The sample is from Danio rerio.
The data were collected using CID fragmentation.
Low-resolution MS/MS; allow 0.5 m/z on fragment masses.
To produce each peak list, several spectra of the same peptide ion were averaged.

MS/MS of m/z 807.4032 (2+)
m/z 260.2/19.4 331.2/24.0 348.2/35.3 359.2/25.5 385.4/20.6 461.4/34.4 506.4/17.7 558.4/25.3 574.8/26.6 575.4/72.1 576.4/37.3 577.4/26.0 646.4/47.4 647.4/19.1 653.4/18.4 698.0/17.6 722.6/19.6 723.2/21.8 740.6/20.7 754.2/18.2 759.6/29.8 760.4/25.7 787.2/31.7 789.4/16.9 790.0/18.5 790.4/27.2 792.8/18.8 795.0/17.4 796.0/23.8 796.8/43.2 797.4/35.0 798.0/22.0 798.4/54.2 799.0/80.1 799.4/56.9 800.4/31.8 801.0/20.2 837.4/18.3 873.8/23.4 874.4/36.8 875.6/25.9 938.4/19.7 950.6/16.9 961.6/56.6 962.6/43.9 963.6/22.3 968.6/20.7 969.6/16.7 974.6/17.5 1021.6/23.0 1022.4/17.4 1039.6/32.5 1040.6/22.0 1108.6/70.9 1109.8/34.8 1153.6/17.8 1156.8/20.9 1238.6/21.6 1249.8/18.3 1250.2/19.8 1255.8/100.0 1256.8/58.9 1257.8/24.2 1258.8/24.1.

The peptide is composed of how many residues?
Its length is 15 residues.

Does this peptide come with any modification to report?
No modifications to list.

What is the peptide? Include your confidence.
MAGVFFSDLANLNSK
Confidence in the match: 99%

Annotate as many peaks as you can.
260.2 (b3) | 331.2 (y3-NH3 or a4) | 348.2 (y3) | 359.2 (b4) | 461.4 (y4) | 506.4 (b5) | 558.4 (y5-NH3) | 575.4 (y5) | 646.4 (y6) | 647.4 (y6 iso1) | 653.4 (b6) | 759.6 (y7) | 798.4 (prec-H2O^2+) | 837.4 (b8-H2O) | 874.4 (y8) | 875.6 (y8 iso1) | 950.6 (b9-H2O) | 961.6 (y9) | 962.6 (y9 iso1) | 968.6 (b9) | 1021.6 (b10-H2O) | 1022.4 (b10-H2O iso1) | 1039.6 (b10) | 1040.6 (b10 iso1) | 1108.6 (y10) | 1153.6 (b11) | 1255.8 (y11) | 1256.8 (y11 iso1)

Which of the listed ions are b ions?
b3, b4, b5, b6, b9, b10 and b11.

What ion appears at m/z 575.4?
m/z 575.4 is labelled y5, which refers to the last 5 residues (NLNSK), charge 1+.

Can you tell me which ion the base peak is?
The signal at m/z 1255.8 is annotated y11: the last 11 residues (FFSDLANLNSK), charge 1+.